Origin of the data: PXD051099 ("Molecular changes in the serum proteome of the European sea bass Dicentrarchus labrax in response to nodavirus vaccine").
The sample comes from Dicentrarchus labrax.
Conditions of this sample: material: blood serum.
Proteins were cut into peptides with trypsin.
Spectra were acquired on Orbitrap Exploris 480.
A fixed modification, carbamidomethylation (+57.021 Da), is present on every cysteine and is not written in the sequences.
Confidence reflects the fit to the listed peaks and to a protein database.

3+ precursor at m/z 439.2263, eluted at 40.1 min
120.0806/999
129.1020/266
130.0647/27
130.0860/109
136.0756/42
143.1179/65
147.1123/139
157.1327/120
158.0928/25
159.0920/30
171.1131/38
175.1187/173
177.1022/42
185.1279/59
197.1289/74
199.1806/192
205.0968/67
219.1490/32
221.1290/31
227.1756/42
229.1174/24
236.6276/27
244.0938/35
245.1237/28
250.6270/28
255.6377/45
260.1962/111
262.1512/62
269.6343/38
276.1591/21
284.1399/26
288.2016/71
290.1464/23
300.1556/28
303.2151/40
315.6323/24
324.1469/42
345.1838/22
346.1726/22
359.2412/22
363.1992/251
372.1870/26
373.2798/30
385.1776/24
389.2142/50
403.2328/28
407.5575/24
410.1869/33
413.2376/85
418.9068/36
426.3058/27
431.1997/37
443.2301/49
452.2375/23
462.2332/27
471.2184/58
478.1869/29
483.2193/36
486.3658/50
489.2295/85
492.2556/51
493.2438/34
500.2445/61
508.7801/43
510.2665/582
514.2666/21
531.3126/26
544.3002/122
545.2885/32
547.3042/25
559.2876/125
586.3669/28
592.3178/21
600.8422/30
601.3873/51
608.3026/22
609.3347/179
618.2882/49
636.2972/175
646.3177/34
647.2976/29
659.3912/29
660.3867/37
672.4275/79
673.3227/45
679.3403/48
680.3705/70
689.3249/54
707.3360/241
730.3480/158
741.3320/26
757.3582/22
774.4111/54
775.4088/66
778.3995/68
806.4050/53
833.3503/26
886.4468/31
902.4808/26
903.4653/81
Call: KTDGSFAVFTSR
Estimated confidence: high, 99%
Modifications: none; Formula: C58H90N16O19; Calculated monoisotopic mass: 1314.6568 Da; Error: +0.2 ppm; Matched intensity: 47%; Backbone bonds with an ion: 7 of 11; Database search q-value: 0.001; Protein match: Complement component c3-1 (C3, F8R8R0); Protein positions: 1052-1063; Precursor neutral mass: 1314.657 Da
Annotation: 120.08 [immonium F], 510.27 [y4], 363.20 [y3], 707.34 [b7], 609.33 [y5], 636.30 [b6], 175.12 [y1], 489.23 [b5], 680.37 [y6], 143.12 [int(AV-CO)], 262.15 [y2], 471.22 [b5-H2O], 689.32 [b7-H2O], 806.41 [b8], 492.26 [y4-H2O], 618.29 [b6-H2O], 679.34 [a7], 255.64 [y4 2+], 171.11 [int(AV)], 493.24 [y4-NH3], 245.12 [y2-NH3], 158.09 [y1-NH3], 345.18 [y3-H2O], 346.17 [y3-NH3], 608.30 [a6]